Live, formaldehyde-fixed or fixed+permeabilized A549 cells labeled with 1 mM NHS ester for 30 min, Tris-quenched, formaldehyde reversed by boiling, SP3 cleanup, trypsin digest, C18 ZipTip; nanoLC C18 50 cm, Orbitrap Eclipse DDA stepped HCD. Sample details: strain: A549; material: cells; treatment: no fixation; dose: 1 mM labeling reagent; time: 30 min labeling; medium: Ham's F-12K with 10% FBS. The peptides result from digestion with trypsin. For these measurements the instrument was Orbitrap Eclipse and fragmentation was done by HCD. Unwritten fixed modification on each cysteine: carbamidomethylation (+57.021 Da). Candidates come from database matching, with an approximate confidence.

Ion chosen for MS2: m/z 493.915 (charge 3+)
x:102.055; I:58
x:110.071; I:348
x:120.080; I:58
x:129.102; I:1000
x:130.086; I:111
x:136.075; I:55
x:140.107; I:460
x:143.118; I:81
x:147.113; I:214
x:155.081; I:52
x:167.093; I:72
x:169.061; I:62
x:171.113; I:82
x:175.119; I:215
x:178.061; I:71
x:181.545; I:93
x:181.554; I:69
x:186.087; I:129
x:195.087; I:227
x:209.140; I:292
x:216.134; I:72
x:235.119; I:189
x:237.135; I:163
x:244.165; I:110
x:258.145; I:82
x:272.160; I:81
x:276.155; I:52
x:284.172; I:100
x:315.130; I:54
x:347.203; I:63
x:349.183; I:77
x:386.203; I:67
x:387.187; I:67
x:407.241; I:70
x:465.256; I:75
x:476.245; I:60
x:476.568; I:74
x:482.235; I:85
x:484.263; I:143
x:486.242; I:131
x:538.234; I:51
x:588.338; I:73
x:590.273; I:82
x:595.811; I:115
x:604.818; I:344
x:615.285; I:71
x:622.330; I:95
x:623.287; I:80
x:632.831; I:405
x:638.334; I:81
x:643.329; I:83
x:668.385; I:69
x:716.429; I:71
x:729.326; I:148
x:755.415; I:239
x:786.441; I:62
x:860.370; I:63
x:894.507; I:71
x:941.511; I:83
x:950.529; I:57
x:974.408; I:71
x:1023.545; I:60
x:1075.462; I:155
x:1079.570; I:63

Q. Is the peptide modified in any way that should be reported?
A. Yes. To report: propionylation on K10.

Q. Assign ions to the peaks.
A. imm(E) = 102.06, imm(H) = 110.07, a2 = 167.09, y1 = 175.12, b2 = 195.09, y3 = 347.20, y4 = 484.26, y12^2+ = 643.33, y5 = 668.39, y6 = 755.42, y8 = 941.51

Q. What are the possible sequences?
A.
  GHGSEASVSK(prop)HTAR [good]